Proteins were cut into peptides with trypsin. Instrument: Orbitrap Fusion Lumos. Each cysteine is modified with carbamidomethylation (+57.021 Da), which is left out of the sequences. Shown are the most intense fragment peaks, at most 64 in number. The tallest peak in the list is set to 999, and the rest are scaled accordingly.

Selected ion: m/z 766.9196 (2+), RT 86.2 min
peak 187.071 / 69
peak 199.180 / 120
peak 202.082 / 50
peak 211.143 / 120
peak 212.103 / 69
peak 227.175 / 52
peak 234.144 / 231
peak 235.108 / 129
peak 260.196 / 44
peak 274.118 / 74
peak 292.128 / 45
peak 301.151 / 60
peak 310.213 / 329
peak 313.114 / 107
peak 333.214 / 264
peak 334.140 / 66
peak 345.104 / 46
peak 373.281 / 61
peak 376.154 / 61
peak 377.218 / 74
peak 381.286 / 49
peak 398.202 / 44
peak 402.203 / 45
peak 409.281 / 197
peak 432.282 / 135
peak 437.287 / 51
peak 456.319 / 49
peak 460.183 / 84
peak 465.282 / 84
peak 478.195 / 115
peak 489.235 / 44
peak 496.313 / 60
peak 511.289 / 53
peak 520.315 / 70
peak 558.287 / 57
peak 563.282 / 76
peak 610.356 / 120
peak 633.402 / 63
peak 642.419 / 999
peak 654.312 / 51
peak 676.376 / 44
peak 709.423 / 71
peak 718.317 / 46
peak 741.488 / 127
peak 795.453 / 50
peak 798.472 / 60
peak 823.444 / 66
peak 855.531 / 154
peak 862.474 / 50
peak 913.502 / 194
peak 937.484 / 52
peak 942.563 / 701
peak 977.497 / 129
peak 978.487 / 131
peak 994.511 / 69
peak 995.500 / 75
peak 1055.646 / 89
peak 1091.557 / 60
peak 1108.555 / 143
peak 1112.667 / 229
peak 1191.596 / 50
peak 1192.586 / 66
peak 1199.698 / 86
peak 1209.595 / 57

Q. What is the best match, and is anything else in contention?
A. ADFSGISNVPLVVSK, probability 99%

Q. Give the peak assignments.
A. 642.419 (y6) | 942.563 (y9) | 310.213 (internal-VPL) | 333.214 (y3) | 234.144 (y2) | 1112.667 (y11) | 409.281 (internal-VPLV) | 855.531 (y8) | 432.282 (y4) | 235.108 (internal-FS) | 741.488 (y7) | 211.143 (internal-PL) | 478.195 (b5) | 1055.646 (y10) | 1199.698 (y12) | 460.183 (b5-H2O) | 274.118 (internal-FSG-H2O) | 187.071 (b2) | 334.140 (b3) | 496.313 (internal-PLVVS) | 301.151 (internal-SNV) | 202.082 (internal-SN) | 292.128 (internal-FSG) | 398.202 (internal-SNVP)
Probable second peptide in the scan: IITHPNFNGNTLDNDIM[+15.9949]LIK [z=3] - 227.175 (b2) | 260.196 (y2) | 373.281 (y3) | 465.282 (b4) | 520.315 (y4) | 633.402 (y5) | 676.376 (b6) | 823.444 (b7) | 862.474 (y7) | 937.484 (b8) | 977.497 (y8) | 994.511 (b9) | 1108.555 (b10) | 1209.595 (b11)